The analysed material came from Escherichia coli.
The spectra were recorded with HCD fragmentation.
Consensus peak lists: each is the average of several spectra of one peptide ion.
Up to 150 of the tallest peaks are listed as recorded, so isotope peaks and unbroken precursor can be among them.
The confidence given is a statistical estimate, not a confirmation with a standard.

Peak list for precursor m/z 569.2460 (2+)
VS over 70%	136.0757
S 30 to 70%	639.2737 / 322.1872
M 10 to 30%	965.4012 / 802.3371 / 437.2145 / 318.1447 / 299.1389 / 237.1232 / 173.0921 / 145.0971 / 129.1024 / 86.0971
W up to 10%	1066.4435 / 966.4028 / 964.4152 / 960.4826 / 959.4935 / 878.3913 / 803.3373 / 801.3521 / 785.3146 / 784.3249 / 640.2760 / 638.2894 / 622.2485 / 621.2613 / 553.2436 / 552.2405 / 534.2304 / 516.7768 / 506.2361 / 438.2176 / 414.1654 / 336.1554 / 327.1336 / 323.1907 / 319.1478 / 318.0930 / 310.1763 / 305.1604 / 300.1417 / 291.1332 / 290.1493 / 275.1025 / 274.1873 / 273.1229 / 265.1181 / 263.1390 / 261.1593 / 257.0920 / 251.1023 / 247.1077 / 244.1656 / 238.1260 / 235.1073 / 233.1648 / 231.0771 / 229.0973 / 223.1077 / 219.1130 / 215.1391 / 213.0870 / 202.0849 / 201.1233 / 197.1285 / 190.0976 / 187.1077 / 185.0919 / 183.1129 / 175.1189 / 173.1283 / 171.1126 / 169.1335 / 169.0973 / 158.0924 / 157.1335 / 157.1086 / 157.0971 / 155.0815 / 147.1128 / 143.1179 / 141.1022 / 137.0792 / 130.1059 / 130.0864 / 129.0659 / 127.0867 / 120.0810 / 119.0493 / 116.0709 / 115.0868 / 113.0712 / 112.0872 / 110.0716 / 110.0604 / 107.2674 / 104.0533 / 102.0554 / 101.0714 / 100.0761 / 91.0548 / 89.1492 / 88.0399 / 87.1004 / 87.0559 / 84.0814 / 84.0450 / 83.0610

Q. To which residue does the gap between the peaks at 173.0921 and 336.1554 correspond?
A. Between the peaks lies a gap of 163.0633, matching tyrosine (Y), for which the residue mass is 163.0633.

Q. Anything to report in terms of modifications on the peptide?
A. The answer is yes: deamidation on N6.

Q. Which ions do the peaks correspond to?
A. 175.1189 = y1 +R; 322.1872 = y2 +F; 437.2145 = y3 +D; 552.2405 = y4 +N(+0.98); 639.2737 = y5 +S; 802.3371 = y6 +Y; 965.4012 = y7 +Y; 1066.4435 = y8 +T; 173.0921 = b2 +AT; 336.1554 = b3 +Y; 157.1086 = y1-H2O; 158.0924 = y1-NH3; 305.1604 = y2-NH3; 534.2304 = y4-H2O; 621.2613 = y5-H2O; 622.2485 = y5-NH3; 784.3249 = y6-H2O; 785.3146 = y6-NH3; 155.0815 = b2-H2O; 318.1447 = b3-H2O; 145.0971 = a2; 223.1077 = internal YS-CO; 237.1232 = internal TY-CO; 247.1077 = internal TY-H2O; 251.1023 = internal YS; 265.1181 = internal TY; 299.1389 = internal YY-CO; 318.0930 = internal SN(+0.98)D; 327.1336 = internal YY; 414.1654 = internal YYS; 88.0399 = imm D; 112.0872 = imm R-NH3; 120.0810 = imm F; 136.0757 = imm Y; 137.0792 = imm Y iso1; 238.1260 = internal TY-CO iso1; 300.1417 = internal YY-CO iso1; 319.1478 = b3-H2O iso1; 323.1907 = y2 iso1; 438.2176 = y3 iso1; 553.2436 = y4 iso1; 640.2760 = y5 iso1; 803.3373 = y6 iso1; 966.4028 = y7 iso1

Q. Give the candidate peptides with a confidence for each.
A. ATYYSN(+0.98)DFR, high, 99%